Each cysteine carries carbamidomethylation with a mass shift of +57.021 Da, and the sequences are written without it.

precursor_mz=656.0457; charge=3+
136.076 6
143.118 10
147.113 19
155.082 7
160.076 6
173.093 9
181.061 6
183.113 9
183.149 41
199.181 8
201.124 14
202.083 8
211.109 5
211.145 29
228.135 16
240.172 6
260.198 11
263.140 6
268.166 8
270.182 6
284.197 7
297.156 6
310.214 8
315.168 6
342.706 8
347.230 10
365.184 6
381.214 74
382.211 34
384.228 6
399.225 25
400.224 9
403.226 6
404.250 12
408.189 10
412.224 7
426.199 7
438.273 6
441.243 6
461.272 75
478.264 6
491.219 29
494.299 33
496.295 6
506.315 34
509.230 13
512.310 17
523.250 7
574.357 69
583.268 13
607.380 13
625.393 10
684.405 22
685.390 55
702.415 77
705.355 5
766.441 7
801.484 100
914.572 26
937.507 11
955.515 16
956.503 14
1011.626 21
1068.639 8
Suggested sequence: (ac)-EVKLLESGGPLVQLGGSLK
Posterior probability: 0.75
Close rivals: EVK(ac)LLESGGPLVQLGGSLK 0.20
Annotated peaks for the leading candidate: 147.11 = y1; 155.08 = int(GP); 183.11 = int(SL-H2O); 183.15 = int(PL-CO); 201.12 = int(SL); 202.08 = int(SGG); 211.15 = int(PL); 228.14 = int(VQ); 260.20 = y2; 268.17 = int(GPL); 310.21 = int(PLV); 315.17 = int(LGGS); 342.71 = y7-H2O^2; 347.23 = y3; 381.21 = b3-H2O; 399.23 = b3; 404.25 = y4; 438.27 = int(PLVQ); 461.27 = y5; 478.26 = b9^2; 494.30 = b4-H2O; 506.32 = y10^2; 512.31 = b4; 574.36 = y6; 607.38 = b5-H2O; 625.39 = b5; 684.41 = y7-H2O; 685.39 = y7-NH3; 702.42 = y7; 801.48 = y8; 914.57 = y9; 937.51 = b9-H2O; 955.52 = b9; 1011.63 = y10; 1068.64 = y11

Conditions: The sample was digested using trypsin. MS2 spectra: HCD, acquired on Q Exactive HF.